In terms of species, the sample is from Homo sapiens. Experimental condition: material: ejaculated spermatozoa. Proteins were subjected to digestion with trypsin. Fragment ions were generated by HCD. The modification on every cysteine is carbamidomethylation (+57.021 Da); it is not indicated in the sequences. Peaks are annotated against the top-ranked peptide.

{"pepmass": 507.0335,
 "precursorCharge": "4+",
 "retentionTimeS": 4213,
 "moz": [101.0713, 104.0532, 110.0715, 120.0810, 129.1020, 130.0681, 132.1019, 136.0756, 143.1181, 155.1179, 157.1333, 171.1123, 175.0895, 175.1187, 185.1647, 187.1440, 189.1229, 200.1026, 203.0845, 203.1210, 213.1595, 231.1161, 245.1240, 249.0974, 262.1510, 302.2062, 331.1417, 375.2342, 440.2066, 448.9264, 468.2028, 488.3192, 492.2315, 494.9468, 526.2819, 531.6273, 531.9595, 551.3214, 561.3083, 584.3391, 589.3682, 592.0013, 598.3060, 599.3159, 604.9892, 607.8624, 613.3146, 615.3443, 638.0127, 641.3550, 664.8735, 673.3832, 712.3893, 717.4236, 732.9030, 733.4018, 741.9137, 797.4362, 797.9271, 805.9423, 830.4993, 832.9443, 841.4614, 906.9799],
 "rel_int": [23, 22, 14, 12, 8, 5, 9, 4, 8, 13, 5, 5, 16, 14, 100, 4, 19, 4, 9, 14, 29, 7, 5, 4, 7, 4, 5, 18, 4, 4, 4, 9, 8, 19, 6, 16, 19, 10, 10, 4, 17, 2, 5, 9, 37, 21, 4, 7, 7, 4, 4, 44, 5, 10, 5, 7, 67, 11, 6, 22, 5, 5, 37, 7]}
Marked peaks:
y1 +R 175.1187
y2 +S 262.1510
y3 +L 375.2342
y4 +L 488.3192
y5 +T 589.3682
y6 +Q 717.4236
y9++ +RDI 551.3214
y10++ +I 607.8624
y11++ +M 673.3832
y12++ +H 741.9137
y12+++ 494.9468
y13++ +Q 805.9423
y14++ +A 841.4614
y14+++ 561.3083
y15++ +M 906.9799
y15+++ 604.9892
y16+++ +V 638.0127
b2 +LV 213.1595
b10++ 598.3060
y2-NH3 245.1240
y11-NH3++ 664.8735
y12-H2O++ 732.9030
y12-NH3++ 733.4018
y13-NH3++ 797.4362
y14-NH3++ 832.9443
a2 185.1647
MA-CO internal 175.0895
AQ internal 200.1026
MA internal 203.0845
VM-CO internal 203.1210
VM internal 231.1161
MAQ internal 331.1417
MAQH internal 468.2028
immonium Q 101.0713
immonium M 104.0532
immonium H 110.0715
Top hit: LVMAQHMIRDIQTLLSR (confidence 99%)
Elemental formula: C87H153N27O24S2 | Calculated monoisotopic mass: 2024.1023 Da | Precursor mass error: +1.3 ppm | Explained intensity: 76% | Cleavages seen: 15 of 16 | Source protein: Large proline-rich protein BAG6 (BAG6, P46379) | Location: 166-182 | Species: Homo sapiens | Measured neutral mass: 2024.105 Da